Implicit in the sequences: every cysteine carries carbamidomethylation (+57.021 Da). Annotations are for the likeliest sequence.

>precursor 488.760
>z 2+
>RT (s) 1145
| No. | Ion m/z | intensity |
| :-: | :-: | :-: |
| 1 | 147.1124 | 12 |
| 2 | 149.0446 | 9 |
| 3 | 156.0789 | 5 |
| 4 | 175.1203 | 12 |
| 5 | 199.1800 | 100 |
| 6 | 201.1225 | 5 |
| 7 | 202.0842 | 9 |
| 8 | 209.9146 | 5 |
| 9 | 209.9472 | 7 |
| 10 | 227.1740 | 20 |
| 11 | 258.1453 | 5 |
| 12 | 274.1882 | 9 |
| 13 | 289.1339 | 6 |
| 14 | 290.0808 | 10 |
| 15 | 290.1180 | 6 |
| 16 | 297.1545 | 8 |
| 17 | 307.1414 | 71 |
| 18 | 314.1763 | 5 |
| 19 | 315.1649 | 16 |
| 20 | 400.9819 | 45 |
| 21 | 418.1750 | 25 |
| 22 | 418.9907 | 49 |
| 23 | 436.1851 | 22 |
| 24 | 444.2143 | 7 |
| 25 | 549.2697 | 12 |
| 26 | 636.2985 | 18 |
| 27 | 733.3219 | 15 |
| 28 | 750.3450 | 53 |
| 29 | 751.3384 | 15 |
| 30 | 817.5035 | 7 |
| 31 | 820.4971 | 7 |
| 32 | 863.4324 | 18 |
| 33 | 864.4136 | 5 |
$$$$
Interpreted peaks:
147.1124	y_1 +K
307.1414	y_2 +C
436.1851	y_3 +E
549.2697	y_4 +L
636.2985	y_5 +S
750.3450	y_6 +N
863.4324	y_7 +L
227.1740	b_2 +LL
289.1339	y_2-H2O
290.1180	y_2-NH3
418.1750	y_3-H2O
733.3219	y_6-NH3
199.1800	a_2
201.1225	internal SL
290.0808	internal EC
297.1545	internal LNS-H2O
315.1649	internal LNS
Likeliest peptide: LLNSLECK (prob. 0.99)
Mods: only the fixed ones; Elemental formula: C41H73N11O14S; Share of listed intensity explained: 67%; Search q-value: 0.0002; Source protein: Armadillo repeat-containing protein 12 (ARMC12, Q5T9G4); Residues: 73-80; Taxon: Homo sapiens; Measured neutral mass: 975.505 Da; Residues whose order the peaks leave open: none

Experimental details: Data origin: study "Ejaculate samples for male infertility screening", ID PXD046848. In terms of species, the sample is from Homo sapiens. The study compares the proteome of whole ejaculate with the proteomes of seminal plasma and spermatozoa separated from the same ejaculate. The aim is to judge whether ejaculate can serve as a simple specimen for protein markers of male fertility. Semen came from three healthy normozoospermic fertile donors; each fraction was measured by label-free shotgun proteomics with technical replicate injections. Digestion of the proteins employed trypsin. Mass spectrometer: Q Exactive HF.